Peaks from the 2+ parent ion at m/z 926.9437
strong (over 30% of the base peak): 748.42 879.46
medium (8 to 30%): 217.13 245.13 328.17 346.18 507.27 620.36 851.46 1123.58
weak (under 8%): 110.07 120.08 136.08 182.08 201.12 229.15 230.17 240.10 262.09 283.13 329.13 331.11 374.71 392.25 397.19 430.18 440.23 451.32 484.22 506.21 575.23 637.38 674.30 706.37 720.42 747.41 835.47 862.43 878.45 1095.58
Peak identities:
F immonium 120.08
Y immonium 136.08
y1+ 182.08
internal-VT 201.12
internal-PF-CO 217.13
internal-PF 245.13
internal-TC(+57.02) 262.09
y2+ 283.13
internal-PFT-H2O 328.17
internal-PFT 346.18
b1+ 392.25
internal-PFTC(+57.02) 506.21
b2+ 507.27
b3+ 620.36
a4+ 720.42
b4+ 748.42
a5+ 851.46
b5-NH3+ 862.43
b5+ 879.46
a7+ 1095.58
b7+ 1123.58
Shortlist:
1) (+304.21)-SDIQMPFTC(+57.02)SVTY (99%)
Modifications: a TMTpro tag on the N-terminus and carbamidomethylation on C9; Chemical formula: C75[13C]7H126N16[15N]2O26S2; Calculated monoisotopic mass: 1851.8708 Da; Mass error: +1.1 ppm; Intensity explained: 84%; Protein match: CD166 antigen (Alcam, Q61490); Protein positions: 212-224; Peptide ends: one end was not made by the enzyme

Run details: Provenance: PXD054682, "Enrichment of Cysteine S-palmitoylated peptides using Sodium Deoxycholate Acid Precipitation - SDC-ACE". Species in the dataset: Acyrthosiphon pisum and Mus musculus. Sample details: material: tissue membrane protein fraction (pooled TMT mix of six tissues); tmt channels: kidney, heart, brain, liver, brown adipose tissue, white adipose tissue (2 replicates each), tissue mixture; extract: SDC-ACE enriched de-palmitoylated peptides; method: TMTpro labelling, high pH RP fractionation, Orbitrap Exploris 480, HCD; fraction: high pH fraction 05. Digestion: trypsin. Spectra were acquired by HCD fragmentation.